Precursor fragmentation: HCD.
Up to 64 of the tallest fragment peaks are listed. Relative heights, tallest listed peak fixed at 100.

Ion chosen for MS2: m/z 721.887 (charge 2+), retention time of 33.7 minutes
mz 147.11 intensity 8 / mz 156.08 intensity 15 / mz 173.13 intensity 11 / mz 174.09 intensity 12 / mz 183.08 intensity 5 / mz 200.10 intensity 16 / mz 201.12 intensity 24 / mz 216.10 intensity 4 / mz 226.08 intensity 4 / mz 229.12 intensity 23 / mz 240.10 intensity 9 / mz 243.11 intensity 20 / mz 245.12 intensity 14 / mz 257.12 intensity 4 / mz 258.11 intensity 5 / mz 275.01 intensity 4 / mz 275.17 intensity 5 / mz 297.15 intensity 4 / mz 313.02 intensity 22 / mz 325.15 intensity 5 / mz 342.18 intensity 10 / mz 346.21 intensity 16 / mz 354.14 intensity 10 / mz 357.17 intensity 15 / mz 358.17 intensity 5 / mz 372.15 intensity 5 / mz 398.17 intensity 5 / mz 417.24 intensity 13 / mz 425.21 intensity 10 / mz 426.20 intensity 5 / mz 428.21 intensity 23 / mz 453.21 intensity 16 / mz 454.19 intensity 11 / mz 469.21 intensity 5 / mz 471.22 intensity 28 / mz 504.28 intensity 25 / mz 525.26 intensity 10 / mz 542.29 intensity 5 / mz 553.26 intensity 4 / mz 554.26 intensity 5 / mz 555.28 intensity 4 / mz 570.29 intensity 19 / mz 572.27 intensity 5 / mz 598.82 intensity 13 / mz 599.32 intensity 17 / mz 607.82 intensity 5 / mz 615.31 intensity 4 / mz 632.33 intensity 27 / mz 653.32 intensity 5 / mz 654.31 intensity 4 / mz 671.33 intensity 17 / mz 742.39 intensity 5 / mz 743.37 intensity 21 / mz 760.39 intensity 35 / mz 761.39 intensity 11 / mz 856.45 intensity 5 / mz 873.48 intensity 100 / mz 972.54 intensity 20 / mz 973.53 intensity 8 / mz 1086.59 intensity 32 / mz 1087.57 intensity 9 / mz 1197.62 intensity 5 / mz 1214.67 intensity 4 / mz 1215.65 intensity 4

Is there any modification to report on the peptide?
No reportable modification.

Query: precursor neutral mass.
M = (m/z − 1.00728) × 2 = 1441.759 Da.

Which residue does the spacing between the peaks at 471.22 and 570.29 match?
A residue mass of 99.07, that of valine (V), matches the observed gap of 99.07.

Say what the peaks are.
y_1+ 147.11
internal AQ 200.10
a_2+ 201.12
internal QS 216.10
b_2+ 229.12
internal EQ-H2O 240.10
internal QN 243.11
internal QQ 257.12
internal EQ 258.11
y_2+ 275.17
internal QNV 342.18
y_3+ 346.21
internal EQN-H2O 354.14
b_3+ 357.17
internal QSAA 358.17
internal EQN 372.15
y_4+ 417.24
b_4-H2O+ 453.21
b_4-NH3+ 454.19
b_4+ 471.22
y_5+ 504.28
a_5+ 542.29
b_5-NH3+ 553.26
b_5+ 570.29
y_11-H2O++ 598.82
y_11-NH3++ 599.32
y_11++ 607.82
y_6-NH3+ 615.31
y_6+ 632.33
y_7-H2O+ 742.39
y_7-NH3+ 743.37
y_7+ 760.39
y_8-NH3+ 856.45
y_8+ 873.48
y_9+ 972.54
y_10+ 1086.59
y_11-NH3+ 1197.62

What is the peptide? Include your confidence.
VEQNVLQQSAAQK
Chance of being right: 90%
Other contenders: n/a

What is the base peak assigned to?
m/z 873.48, ion y_8+, the last 8 residues (LQQSAAQK), charge 1+.